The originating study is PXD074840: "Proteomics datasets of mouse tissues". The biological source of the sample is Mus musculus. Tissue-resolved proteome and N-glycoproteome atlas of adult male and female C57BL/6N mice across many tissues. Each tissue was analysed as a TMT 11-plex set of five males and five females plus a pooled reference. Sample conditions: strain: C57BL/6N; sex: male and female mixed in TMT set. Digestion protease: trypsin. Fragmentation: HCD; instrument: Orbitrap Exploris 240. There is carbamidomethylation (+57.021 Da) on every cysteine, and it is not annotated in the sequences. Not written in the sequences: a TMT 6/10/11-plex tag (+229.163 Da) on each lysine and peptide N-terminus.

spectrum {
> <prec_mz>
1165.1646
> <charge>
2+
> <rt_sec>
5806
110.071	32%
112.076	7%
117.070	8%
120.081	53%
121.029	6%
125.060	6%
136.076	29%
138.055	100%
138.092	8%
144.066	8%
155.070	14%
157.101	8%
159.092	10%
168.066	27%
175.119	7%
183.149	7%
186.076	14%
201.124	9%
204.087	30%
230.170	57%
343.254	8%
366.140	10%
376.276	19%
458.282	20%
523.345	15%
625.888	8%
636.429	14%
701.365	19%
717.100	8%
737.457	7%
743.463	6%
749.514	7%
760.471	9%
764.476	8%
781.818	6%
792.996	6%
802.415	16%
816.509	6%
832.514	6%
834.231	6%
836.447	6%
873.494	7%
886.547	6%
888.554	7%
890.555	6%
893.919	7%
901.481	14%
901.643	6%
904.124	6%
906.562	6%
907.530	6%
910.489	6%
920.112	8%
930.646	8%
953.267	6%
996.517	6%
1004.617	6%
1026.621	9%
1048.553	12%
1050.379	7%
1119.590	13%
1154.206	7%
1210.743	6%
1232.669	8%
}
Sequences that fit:
#1 LDQDTVFALANYILFK (confidence 99%)
Modifications: only the fixed ones
Monoisotopic mass: 2328.3135 Da
Mass error: +0.5 ppm
Matched intensity: 40%
Neutral mass: 2328.315 Da
Labelled peaks:
- 120.08: imm F
- 136.08: imm Y
- 230.17: tag ion
- 343.25: b1
- 376.28: y1
- 458.28: b2
- 523.35: y2
- 636.43: y3
- 701.37: b4
- 749.51: y4
- 802.42: b5
- 873.49: a6
- 901.48: b6
- 1026.62: y6
- 1048.55: b7
- 1119.59: b8
- 1210.74: y8
- 1232.67: b9